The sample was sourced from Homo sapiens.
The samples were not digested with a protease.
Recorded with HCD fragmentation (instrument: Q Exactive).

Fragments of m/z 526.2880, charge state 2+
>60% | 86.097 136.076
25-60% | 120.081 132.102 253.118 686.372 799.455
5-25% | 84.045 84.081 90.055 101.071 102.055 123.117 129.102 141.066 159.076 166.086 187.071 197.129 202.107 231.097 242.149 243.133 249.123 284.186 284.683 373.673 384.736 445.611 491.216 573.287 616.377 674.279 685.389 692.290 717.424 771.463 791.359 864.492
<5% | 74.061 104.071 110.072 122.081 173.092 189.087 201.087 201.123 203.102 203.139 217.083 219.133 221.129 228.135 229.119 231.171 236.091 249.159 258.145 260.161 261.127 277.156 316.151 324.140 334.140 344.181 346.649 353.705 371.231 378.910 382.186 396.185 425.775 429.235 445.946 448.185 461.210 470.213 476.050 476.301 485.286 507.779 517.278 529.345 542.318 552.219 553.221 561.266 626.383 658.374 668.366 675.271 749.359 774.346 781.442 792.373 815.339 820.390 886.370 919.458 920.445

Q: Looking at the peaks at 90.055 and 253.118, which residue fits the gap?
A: Taking the difference yields 163.063, in agreement with tyrosine (Y), residue mass 163.063.

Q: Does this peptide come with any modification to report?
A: No, none to report.

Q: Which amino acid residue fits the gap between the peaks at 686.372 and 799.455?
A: The residue matching the gap of 113.083 is leucine or isoleucine (L/I), residue mass 113.084.

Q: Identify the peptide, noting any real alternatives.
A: KESEVLIYA
Confidence: 0.98

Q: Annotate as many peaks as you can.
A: 136.08 imm. Y; 86.10 imm. L/I; 253.12 y2; 799.46 b7; 686.37 b6; 84.08 imm. K-NH3; 84.05 imm. E-H2O; 573.29 b5; 102.06 imm. E; 771.46 a7; 90.06 y1; 658.37 a6; 429.24 int(SEVL); 781.44 b7-H2O; 517.28 prec-H2O^2; 316.15 int(SEV); 668.37 b6-H2O; 258.15 b2

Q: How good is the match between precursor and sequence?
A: Compared with the calculated m/z (526.2871), the error amounts to +1.6 ppm.

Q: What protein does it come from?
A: GPI alpha-1,4-mannosyltransferase I, stabilizing subunit (PIGX, Q8TBF5), residues 124 to 132.

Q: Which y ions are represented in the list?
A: y1 and y2.

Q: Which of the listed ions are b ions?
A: b2, b5, b6 and b7.